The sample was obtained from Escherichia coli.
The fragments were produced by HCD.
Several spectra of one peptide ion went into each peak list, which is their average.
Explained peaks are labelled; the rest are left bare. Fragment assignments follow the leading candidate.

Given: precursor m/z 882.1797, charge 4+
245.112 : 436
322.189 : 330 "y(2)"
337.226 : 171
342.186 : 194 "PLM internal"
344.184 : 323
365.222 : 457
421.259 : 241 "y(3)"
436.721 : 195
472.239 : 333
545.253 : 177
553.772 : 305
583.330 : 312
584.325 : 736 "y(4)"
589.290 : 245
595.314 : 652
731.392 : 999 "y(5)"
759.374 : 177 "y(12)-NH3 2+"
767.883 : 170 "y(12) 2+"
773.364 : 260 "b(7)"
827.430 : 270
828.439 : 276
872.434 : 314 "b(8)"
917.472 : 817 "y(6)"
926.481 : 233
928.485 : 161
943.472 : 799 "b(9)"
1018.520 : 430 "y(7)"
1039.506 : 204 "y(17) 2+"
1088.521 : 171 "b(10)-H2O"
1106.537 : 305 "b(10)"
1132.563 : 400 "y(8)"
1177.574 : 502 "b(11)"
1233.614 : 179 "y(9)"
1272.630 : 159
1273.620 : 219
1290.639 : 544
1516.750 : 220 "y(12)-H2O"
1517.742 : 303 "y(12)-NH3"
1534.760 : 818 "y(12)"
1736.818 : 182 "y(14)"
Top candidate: VGMTQQQVAYALGTPLMSDPFGTNTWFYVFR (confidence 0.99)
Modifications: none | Monoisotopic mass: 3524.6897 Da | Bond coverage: 16 of 30 | Organism: Escherichia coli | Stretches of unproven order: V1-Q7, L12-T14, P15-M17, S18-D19, P20-G22, F30-R31